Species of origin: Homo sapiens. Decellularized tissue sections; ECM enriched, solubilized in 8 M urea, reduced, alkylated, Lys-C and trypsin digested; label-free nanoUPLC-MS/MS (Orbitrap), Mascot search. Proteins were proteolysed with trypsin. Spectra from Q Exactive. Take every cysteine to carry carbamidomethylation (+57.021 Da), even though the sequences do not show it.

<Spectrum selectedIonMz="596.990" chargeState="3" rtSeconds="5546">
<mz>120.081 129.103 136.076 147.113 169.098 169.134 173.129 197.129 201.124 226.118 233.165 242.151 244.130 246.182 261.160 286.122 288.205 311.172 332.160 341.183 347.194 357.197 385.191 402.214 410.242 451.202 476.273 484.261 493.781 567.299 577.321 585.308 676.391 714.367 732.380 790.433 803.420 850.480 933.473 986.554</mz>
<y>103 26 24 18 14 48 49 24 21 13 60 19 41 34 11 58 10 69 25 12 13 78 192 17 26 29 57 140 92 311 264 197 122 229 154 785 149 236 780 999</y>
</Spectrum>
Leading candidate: PGMVVTFAPVNVTTEVK
Chance of being right: 99%
Explained intensity: 77% | Backbone bonds with an ion: 12 of 16 | Residues whose order the peaks leave open: P1-M3, P9-V10, T14-E15
Peak labels: 147.113 -> y1 +K, 246.182 -> y2 +V, 476.273 -> y4 +TE, 577.321 -> y5 +T, 676.391 -> y6 +V, 790.433 -> y7 +N, 986.554 -> y9 +PV, 493.781 -> y9^2+, 286.122 -> b3 +PGM, 385.191 -> b4 +V, 484.261 -> b5 +V, 585.308 -> b6 +T, 732.380 -> b7 +F, 803.420 -> b8 +A, 129.103 -> y1-H2O, 567.299 -> b6-H2O, 714.367 -> b7-H2O, 357.197 -> a4, 169.098 -> internal AP, 169.134 -> internal PV-CO, 173.129 -> internal VT-CO, 197.129 -> internal PV, 201.124 -> internal VT, 311.172 -> internal PVN, 410.242 -> internal PVNV, 120.081 -> immonium F